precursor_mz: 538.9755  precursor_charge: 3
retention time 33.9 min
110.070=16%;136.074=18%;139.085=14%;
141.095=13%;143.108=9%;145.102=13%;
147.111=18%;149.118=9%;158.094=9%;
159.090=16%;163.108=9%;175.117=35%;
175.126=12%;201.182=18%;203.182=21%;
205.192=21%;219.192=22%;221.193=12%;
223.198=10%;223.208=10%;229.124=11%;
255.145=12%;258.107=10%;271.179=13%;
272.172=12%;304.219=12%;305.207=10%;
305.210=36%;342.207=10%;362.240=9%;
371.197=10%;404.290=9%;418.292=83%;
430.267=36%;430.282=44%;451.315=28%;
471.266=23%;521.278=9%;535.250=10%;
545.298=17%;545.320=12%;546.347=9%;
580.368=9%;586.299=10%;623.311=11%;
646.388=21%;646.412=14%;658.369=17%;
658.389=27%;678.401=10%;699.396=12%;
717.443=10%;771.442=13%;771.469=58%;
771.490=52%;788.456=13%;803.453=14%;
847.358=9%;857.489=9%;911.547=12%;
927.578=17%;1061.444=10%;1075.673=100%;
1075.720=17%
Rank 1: (itraq8)-LQQEILDAQPR (99%)
Molecular formula: C63[13C]7H119N20[15N]O22; Theoretical neutral mass: 1613.9044 Da; Share of listed intensity explained: 22%; Backbone bonds with an ion: 7 of 10; Species: Felis catus; Order not fixed by the main ion series: Q3-E4, A8-Q9
Assignments: 175.12 (y1) | 272.17 (y2) | 471.27 (y4) | 586.30 (y5) | 418.29 (b1) | 546.35 (b2) | 803.45 (b4) | 158.09 (y1-NH3) | 255.15 (y2-NH3) | 646.41 (a3) | 305.21 (tag ion)

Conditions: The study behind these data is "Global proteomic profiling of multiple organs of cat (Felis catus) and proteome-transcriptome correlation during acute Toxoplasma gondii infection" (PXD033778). Sample species: Felis catus. Recorded for this sample: time: 7 days post-infection. The proteins were cleaved with trypsin. What were the spectra measured on? TripleTOF 5600.